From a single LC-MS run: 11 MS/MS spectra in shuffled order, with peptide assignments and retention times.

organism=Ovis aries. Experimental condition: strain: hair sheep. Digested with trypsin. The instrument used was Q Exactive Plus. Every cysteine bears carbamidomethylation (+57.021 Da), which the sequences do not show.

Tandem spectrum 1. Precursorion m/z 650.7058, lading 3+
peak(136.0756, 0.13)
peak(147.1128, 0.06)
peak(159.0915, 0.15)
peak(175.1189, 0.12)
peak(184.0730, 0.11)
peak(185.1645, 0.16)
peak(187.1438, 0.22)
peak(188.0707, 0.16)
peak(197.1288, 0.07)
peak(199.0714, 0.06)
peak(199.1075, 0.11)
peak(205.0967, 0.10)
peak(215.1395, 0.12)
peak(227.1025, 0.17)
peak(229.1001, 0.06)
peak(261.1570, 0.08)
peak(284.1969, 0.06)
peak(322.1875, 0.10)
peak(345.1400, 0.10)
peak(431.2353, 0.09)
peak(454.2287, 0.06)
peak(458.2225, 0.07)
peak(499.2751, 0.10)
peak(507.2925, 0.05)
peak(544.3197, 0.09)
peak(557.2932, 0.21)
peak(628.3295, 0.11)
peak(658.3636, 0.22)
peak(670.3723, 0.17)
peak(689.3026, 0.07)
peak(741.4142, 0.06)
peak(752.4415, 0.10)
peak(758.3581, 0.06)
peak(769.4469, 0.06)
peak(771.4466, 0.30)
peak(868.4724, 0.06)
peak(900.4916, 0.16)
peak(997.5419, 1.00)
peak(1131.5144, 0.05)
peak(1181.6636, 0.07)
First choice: LVSGEAIVAIPELNIQQR
Assignment confidence: near certain
Marked peaks: 175.12 [y1], 185.16 [a2], 199.11 [PE-CO internal], 227.10 [PE internal], 284.20 [AIV internal], 345.14 [SGEA internal], 431.24 [y3], 454.23 [PELN internal], 499.28 [y8++], 544.32 [y4], 557.29 [b6], 658.36 [y5], 670.37 [b7], 769.45 [b8], 771.45 [y6], 900.49 [y7], 997.54 [y8], 1181.66 [y10]
Elution time: 75.4 minutes

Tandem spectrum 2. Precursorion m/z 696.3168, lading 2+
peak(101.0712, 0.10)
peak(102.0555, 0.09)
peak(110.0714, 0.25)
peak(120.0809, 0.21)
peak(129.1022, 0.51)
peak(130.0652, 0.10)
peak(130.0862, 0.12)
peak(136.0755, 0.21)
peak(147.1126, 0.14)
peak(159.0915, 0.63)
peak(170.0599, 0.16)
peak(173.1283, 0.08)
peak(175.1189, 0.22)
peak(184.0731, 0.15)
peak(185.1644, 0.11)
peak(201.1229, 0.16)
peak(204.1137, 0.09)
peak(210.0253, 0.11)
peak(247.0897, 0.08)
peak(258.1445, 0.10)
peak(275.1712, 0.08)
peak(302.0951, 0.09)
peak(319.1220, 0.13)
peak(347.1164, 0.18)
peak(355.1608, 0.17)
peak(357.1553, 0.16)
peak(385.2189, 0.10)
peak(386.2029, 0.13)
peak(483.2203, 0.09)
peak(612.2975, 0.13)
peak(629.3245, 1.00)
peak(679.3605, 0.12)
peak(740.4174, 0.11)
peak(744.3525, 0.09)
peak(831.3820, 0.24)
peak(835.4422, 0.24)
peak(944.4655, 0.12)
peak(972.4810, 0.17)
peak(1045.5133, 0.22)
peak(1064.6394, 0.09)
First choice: WCTISDPEQQK
Assignment confidence: near certain
Marked peaks: 101.07 [Imm-Q], 102.06 [Imm-E], 129.10 [y1-H2O], 130.09 [y1-NH3], 147.11 [y1], 159.09 [Imm-W], 173.13 [IS-CO internal], 201.12 [IS internal], 258.14 [y2-NH3], 275.17 [y2], 319.12 [a2], 347.12 [b2], 355.16 [PEQ internal], 385.22 [y3-H2O], 386.20 [y3-NH3], 483.22 [PEQQ internal], 612.30 [y5-NH3], 629.32 [y5], 744.35 [y6], 831.38 [y7], 944.47 [y8], 1045.51 [y9]
Elution time: 32.3 minutes

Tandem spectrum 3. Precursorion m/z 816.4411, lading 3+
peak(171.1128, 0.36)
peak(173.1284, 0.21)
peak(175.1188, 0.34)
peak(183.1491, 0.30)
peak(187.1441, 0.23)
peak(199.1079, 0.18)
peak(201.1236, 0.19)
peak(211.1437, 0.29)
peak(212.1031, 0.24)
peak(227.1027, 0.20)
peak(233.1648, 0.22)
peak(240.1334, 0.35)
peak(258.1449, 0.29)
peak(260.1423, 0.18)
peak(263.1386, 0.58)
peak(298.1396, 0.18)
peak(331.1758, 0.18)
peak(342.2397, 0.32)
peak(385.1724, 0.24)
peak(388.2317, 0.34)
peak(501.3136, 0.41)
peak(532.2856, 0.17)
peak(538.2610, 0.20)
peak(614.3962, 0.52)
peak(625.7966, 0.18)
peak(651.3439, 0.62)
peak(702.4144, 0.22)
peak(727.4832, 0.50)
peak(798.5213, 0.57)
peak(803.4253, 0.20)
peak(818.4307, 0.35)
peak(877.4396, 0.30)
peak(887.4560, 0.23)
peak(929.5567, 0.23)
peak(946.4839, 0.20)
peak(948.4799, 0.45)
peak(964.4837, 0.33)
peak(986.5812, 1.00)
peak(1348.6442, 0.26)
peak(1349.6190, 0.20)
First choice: VANTPHAVSSPTADLGMALLLAAAR
Assignment confidence: near certain
Marked peaks: 171.11 [b2], 175.12 [y1], 199.11 [TP internal], 240.13 [AVS-H2O internal], 258.14 [AVS internal], 385.17 [PTAD internal], 388.23 [y4], 501.31 [y5], 614.40 [y6], 727.48 [y7], 798.52 [y8], 877.44 [b9], 929.56 [y9], 946.48 [b10-H2O], 964.48 [b10], 986.58 [y10], 1348.64 [b14]
Likely interfering peptide: TLHEGLPEAYNFDFITMKPIL/3 at m/z 817.09, with 342.24 [y3], 538.26 [b5], 651.34 [b6], 948.48 [b9]
Elution time: 99.5 minutes

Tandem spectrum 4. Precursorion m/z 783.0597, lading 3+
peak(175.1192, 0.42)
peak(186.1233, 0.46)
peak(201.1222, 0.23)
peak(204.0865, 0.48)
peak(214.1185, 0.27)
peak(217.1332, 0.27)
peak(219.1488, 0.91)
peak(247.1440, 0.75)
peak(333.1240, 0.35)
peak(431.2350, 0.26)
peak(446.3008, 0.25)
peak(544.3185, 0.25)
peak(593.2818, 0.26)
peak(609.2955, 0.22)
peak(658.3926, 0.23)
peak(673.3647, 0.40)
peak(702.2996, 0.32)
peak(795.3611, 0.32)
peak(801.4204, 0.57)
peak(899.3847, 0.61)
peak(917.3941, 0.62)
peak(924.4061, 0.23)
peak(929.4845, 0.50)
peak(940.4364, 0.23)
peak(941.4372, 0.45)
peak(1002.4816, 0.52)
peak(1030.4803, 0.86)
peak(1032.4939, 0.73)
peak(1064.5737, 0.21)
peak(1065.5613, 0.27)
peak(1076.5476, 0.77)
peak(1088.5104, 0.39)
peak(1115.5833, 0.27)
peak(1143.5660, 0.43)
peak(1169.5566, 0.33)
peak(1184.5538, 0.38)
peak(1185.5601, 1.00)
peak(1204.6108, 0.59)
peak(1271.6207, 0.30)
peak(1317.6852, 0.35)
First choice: SREEAEQSIIQFQQEIQQR
Assignment confidence: near certain
Marked peaks: 175.12 [y1], 201.12 [SI internal], 431.24 [y3], 544.32 [y4], 673.36 [y5], 702.30 [b6], 801.42 [y6], 899.38 [b8-H2O], 917.39 [b8], 929.48 [y7], 1002.48 [a9], 1030.48 [b9], 1076.55 [y8], 1143.57 [b10], 1204.61 [y9], 1271.62 [b11], 1317.69 [y10]
Elution time: 62.3 minutes

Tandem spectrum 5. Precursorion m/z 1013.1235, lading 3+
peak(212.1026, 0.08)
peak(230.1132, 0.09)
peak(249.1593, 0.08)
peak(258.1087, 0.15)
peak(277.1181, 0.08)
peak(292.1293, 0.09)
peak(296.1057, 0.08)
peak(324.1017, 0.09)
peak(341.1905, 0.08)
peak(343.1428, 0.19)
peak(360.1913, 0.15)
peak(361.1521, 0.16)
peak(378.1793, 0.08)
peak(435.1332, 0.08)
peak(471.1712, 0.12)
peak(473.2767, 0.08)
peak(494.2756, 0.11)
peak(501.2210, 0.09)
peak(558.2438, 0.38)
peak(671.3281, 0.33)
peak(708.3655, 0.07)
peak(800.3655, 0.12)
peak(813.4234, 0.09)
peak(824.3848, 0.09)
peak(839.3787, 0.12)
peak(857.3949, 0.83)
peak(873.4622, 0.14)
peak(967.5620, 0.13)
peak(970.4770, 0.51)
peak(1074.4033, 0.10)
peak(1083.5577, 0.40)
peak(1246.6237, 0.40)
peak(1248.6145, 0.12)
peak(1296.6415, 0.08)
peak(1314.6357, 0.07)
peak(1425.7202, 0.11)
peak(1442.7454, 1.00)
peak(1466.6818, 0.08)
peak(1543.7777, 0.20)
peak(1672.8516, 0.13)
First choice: MTQCYFEGGYQETPVYLLGELGCGHK
Assignment confidence: near certain
Marked peaks: 212.10 [TQ-H2O internal], 230.11 [TQ internal], 258.11 [QE internal], 277.12 [FE internal], 292.13 [YQ internal], 296.11 [CY-CO internal], 324.10 [CY internal], 341.19 [y3], 343.14 [b3-H2O], 360.19 [PVY internal], 361.15 [b3], 471.17 [CYF internal], 473.28 [PVYL internal], 501.22 [y4], 558.24 [y5], 671.33 [y6], 800.37 [y7], 839.38 [y8-H2O], 857.39 [y8], 970.48 [y9], 1074.40 [b9], 1083.56 [y10], 1246.62 [y11], 1425.72 [y13-NH3], 1442.75 [y13], 1543.78 [y14], 1672.85 [y15]
Elution time: 91.0 minutes

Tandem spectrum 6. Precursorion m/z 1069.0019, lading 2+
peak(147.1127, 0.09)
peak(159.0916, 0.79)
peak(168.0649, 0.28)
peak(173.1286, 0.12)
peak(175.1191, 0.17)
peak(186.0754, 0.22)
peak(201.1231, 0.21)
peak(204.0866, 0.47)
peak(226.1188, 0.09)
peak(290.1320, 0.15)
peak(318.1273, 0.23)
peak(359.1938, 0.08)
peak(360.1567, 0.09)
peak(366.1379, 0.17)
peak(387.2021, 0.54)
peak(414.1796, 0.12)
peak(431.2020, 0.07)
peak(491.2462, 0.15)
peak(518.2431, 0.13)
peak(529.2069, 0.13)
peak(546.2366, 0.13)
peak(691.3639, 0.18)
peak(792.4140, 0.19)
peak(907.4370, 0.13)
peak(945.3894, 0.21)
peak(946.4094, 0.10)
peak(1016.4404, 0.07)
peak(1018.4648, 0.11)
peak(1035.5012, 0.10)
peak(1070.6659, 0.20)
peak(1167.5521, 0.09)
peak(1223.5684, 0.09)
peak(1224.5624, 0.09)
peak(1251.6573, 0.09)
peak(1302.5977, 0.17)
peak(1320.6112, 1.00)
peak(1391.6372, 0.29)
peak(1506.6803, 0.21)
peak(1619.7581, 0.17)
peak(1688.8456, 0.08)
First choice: TVWMLDAPGMQDTSLDQTK
Assignment confidence: near certain
Marked peaks: 147.11 [y1], 159.09 [Imm-W], 173.13 [a2], 201.12 [b2], 226.12 [APG internal], 290.13 [WM-CO internal], 318.13 [WM internal], 359.19 [y3-NH3], 360.16 [MLD internal], 387.20 [b3], 414.18 [PGMQ internal], 491.25 [y4], 518.24 [b4], 529.21 [PGMQD internal], 546.24 [WMLD internal], 691.36 [y6], 792.41 [y7], 907.44 [y8], 1018.46 [y18++], 1035.50 [y9], 1223.57 [y11], 1224.56 [y11 13C], 1302.60 [y12-H2O], 1320.61 [y12], 1391.64 [y13], 1506.68 [y14], 1619.76 [y15]
Elution time: 70.7 minutes

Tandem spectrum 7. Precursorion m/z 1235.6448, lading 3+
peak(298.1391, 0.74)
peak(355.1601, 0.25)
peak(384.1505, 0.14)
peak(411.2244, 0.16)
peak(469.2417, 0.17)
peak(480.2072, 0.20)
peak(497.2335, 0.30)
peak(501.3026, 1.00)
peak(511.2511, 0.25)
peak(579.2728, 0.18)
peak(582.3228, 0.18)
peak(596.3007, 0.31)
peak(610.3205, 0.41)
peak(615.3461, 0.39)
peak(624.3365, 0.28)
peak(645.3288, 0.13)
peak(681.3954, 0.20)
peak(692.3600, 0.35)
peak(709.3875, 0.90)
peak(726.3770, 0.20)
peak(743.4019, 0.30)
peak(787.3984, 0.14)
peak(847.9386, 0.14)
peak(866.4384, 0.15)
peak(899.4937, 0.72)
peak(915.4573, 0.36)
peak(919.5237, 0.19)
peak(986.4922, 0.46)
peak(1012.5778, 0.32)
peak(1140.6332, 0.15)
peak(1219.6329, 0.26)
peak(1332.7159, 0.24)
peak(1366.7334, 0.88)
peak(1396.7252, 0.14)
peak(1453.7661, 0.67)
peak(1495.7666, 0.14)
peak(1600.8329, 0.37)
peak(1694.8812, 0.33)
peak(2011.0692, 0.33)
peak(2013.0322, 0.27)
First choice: LPDGNIVPIGDQLYQAPEALFSPEQLGVQNPGLSK
Assignment confidence: near certain
Marked peaks: 298.14 [APE internal], 355.16 [PEQ internal], 384.15 [PDGN internal], 411.22 [PEAL internal], 469.24 [a5], 480.21 [b5-NH3], 497.23 [b5], 501.30 [y5], 511.25 [PIGDQ internal], 582.32 [a6], 596.30 [PDGNIV internal], 610.32 [b6], 615.35 [y6], 624.34 [PIGDQL internal], 645.33 [PEALFS internal], 681.40 [a7], 692.36 [b7-NH3], 709.39 [b7], 726.38 [y7-NH3], 743.40 [y7], 899.49 [y9], 919.52 [b9], 1012.58 [y10], 1140.63 [y11], 1219.63 [b12], 1332.72 [b13], 1366.73 [y13], 1453.77 [y14], 1495.77 [b14], 1600.83 [y15], 1694.88 [b16]
Elution time: 105.5 minutes

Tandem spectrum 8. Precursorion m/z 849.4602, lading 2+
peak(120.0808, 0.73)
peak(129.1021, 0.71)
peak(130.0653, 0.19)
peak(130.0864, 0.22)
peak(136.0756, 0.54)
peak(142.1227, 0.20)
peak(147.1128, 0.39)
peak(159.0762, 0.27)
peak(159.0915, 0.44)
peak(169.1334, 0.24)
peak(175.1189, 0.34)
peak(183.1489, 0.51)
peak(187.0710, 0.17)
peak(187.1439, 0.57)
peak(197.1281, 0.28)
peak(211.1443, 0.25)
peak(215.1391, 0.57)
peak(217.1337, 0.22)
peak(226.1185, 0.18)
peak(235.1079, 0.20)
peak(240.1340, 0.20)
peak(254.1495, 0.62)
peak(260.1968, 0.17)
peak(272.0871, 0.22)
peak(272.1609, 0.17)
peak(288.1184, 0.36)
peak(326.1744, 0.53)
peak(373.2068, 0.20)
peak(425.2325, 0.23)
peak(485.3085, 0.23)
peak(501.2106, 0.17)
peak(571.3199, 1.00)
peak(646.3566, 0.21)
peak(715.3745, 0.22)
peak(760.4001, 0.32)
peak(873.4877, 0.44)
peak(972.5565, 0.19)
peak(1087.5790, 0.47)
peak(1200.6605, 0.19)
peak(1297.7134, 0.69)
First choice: ITGEPLDVLNWEAIK
Assignment confidence: near certain
Marked peaks: 129.10 [y1-H2O], 130.09 [y1-NH3], 147.11 [y1], 159.08 [TG internal], 159.09 [Imm-W], 183.15 [PL-CO internal], 187.07 [GE internal], 187.14 [a2], 197.13 [b2-H2O], 211.14 [PL internal], 215.14 [b2], 254.15 [b3-H2O], 260.20 [y2], 272.16 [b3], 288.12 [TGE internal], 501.21 [NWEA internal], 646.36 [y5], 760.40 [y6], 873.49 [y7], 972.56 [y8], 1087.58 [y9], 1200.66 [y10], 1297.71 [y11]
Elution time: 84.0 minutes

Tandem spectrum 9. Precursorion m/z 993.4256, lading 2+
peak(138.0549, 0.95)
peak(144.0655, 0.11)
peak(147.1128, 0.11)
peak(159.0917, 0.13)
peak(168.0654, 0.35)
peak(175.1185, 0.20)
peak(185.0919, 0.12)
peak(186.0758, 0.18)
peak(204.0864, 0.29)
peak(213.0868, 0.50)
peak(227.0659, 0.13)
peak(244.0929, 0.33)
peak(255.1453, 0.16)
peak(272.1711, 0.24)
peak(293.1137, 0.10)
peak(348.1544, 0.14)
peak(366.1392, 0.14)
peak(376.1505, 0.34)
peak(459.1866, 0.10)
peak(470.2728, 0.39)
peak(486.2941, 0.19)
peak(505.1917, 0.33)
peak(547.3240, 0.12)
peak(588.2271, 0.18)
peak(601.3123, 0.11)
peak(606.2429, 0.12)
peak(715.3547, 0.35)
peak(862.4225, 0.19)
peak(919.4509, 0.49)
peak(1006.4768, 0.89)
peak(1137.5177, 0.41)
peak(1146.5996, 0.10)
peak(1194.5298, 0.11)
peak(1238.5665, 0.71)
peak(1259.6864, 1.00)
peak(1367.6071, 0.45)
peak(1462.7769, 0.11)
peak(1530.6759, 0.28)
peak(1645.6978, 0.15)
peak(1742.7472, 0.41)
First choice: DQPDYETMSGFGGMPTPR
Assignment confidence: near certain
Marked peaks: 175.12 [y1], 185.09 [PD-CO internal], 213.09 [PD internal], 227.07 [b2-NH3], 244.09 [b2], 255.15 [y2-NH3], 272.17 [y2], 293.11 [YE internal], 376.15 [PDY internal], 470.27 [y4], 505.19 [PDYE internal], 601.31 [y5], 606.24 [PDYET internal], 715.35 [y7], 862.42 [y8], 919.45 [y9], 1006.48 [y10], 1137.52 [y11], 1238.57 [y12], 1367.61 [y13], 1530.68 [y14], 1645.70 [y15], 1742.75 [y16]
Elution time: 57.7 minutes

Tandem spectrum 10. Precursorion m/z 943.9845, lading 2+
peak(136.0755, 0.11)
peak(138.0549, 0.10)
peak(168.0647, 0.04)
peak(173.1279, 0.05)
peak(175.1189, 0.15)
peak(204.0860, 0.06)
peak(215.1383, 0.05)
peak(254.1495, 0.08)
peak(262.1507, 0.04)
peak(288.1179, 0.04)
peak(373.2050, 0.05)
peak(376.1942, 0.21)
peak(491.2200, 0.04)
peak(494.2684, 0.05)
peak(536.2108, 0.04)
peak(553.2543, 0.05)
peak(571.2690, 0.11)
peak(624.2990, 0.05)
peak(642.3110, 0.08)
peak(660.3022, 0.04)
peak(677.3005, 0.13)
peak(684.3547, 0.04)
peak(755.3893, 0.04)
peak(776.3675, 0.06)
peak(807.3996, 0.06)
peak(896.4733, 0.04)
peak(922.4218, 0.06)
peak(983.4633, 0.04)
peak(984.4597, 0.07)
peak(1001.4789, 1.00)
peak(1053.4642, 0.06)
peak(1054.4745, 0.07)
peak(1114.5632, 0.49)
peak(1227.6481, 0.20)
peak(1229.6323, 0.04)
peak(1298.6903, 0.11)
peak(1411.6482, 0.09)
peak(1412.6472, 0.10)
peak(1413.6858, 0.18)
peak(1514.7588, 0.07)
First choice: ASLTTDALLGPAVWDNSR
Assignment confidence: near certain
Marked peaks: 175.12 [y1], 215.14 [LT internal], 254.15 [b3-H2O], 262.15 [y2], 288.12 [TDA internal], 373.21 [b4], 376.19 [y3], 491.22 [y4], 571.27 [b6-H2O], 642.31 [b7-H2O], 677.30 [y5], 755.39 [b8-H2O], 776.37 [y6], 983.46 [y9-H2O], 984.46 [y9-NH3], 1001.48 [y9], 1114.56 [y10], 1227.65 [y11], 1298.69 [y12], 1514.76 [y14]
Elution time: 74.2 minutes

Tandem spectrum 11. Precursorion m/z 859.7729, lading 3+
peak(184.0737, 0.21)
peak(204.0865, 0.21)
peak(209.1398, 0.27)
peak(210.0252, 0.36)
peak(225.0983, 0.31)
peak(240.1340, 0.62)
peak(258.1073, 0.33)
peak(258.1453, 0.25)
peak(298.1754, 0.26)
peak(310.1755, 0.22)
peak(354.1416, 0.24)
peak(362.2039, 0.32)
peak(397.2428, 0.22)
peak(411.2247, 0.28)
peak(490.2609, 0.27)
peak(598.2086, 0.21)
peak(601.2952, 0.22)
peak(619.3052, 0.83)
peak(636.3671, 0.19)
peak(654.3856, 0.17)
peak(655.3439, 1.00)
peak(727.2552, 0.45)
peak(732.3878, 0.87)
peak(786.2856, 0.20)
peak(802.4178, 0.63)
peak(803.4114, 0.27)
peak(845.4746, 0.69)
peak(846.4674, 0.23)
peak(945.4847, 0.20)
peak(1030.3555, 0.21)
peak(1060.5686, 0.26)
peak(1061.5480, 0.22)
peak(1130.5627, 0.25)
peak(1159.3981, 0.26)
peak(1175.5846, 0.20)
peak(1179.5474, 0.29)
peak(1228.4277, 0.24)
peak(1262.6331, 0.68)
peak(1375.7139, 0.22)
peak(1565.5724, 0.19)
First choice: EKPSIVYQQELSDSQLIEQSQK
Assignment confidence: near certain
Marked peaks: 240.13 [b2-H2O], 258.11 [QE internal], 258.15 [b2], 298.18 [PSI internal], 362.20 [y3], 397.24 [PSIV internal], 490.26 [y4], 601.30 [y5-H2O], 619.31 [y5], 636.37 [b6-H2O], 654.39 [b6], 732.39 [y6], 845.47 [y7], 1060.57 [y9], 1175.58 [y10], 1262.63 [y11], 1375.71 [y12]
Elution time: 51.8 minutes